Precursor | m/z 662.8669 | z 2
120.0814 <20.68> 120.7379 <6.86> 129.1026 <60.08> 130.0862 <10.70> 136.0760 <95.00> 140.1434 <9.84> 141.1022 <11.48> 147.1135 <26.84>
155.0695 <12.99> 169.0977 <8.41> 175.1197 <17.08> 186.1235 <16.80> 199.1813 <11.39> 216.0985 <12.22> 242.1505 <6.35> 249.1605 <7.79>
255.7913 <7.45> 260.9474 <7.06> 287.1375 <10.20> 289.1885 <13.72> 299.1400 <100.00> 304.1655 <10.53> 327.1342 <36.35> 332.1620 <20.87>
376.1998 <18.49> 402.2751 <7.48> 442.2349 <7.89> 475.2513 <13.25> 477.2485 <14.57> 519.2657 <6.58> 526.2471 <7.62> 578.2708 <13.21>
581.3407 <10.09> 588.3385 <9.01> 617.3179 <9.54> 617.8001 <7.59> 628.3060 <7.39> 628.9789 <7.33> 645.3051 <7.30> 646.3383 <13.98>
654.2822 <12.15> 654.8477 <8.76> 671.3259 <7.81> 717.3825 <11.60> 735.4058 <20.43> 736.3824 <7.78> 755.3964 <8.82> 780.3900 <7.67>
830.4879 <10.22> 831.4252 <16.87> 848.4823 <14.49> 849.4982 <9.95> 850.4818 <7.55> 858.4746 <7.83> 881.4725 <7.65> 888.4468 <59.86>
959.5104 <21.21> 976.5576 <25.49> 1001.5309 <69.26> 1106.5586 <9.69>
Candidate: YK(cam)QIFLGGVDK (confidence 0.80) / (cam)-YKQIFLGGVDK (confidence 0.05)
The site of the modification is ambiguous.
Neutral mass: 1323.719 Da
Labelled peaks for the first candidate: 136.0760 imm. Y | 129.1026 y1-18 | 147.1135 y1 | 976.5576 y9 | 959.5104 y9-17 | 332.1620 b2-17 | 120.0814 imm. F | 735.4058 y7 | 477.2485 b3 | 848.4823 y8 | 475.2513 y5 | 717.3825 y7-18 | 130.0862 y1-17 | 830.4879 y8-18 | 581.3407 y10^2 | 588.3385 y6 | 850.4818 b6

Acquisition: This one is from Homo sapiens. Conditions of this sample: strain: HEK293A; material: cell lysate immunoprecipitate; extract: S-protein agarose pull-down, SDS-PAGE gel slices, trypsin digest. Proteolysis: trypsin. Acquisition: HCD on LTQ Orbitrap Elite.